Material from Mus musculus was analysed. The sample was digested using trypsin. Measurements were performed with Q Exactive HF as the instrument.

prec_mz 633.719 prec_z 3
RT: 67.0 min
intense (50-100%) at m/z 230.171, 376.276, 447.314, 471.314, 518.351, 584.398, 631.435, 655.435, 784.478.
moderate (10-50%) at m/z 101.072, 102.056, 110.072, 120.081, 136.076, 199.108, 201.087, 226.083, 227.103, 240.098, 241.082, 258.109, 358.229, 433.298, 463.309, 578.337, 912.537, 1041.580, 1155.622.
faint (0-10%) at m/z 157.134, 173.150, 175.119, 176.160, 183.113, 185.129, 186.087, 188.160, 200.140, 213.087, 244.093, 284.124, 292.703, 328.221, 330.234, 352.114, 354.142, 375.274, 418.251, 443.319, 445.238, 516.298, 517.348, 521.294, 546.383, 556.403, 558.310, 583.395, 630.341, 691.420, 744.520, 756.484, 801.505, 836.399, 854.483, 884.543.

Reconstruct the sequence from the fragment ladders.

The precursor is at m/z 633.719, its charge is 3+, and its neutral mass is 1898.135 Da.

Here is the y series, read from the C-terminus and starting from water plus a proton (19.018):
y1 376.276: +357.258 = K(+229.16)
y2 447.314: +71.038 = A
y3 518.351: +71.037 = A
y4 631.435: +113.084 = L/I
y5 744.520: +113.085 = L/I
Difference between MH+ and the last y ion: 1154.62 = a stretch of undetermined residues

b ions, from the N-terminus, starting at a proton (1.007):
b1 358.229: +357.222 = Q with the terminal +229.16
b2 471.314: +113.085 = L/I
b3 584.398: +113.084 = L/I
b4 655.435: +71.037 = A
b5 784.478: +129.043 = E
b6 912.537: +128.059 = Q
b7 1041.580: +129.043 = E
b8 1155.622: +114.042 = N

We match the spectrum to [TMT6plex]-QLLAEQENIIAAK[TMT6plex], calculated mass 1898.124 Da. Caveat: nothing in these steps tells L from I.

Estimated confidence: very high, 99%
What each peak is: 101.072 (immonium Q), 102.056 (immonium E), 157.134 (LA-28 internal), 185.129 (LA internal), 201.087 (AE internal), 226.083 (EN-18 internal), 230.171 (intact tag), 240.098 (EQ-18 internal), 244.093 (EN internal), 258.109 (EQ internal), 330.234 (a1), 358.229 (b1), 376.276 (y1), 443.319 (a2), 447.314 (y2), 471.314 (b2), 518.351 (y3), 556.403 (a3), 584.398 (b3), 631.435 (y4), 655.435 (b4), 744.520 (y5), 756.484 (a5), 784.478 (b5), 884.543 (a6), 912.537 (b6), 1041.580 (b7), 1155.622 (b8)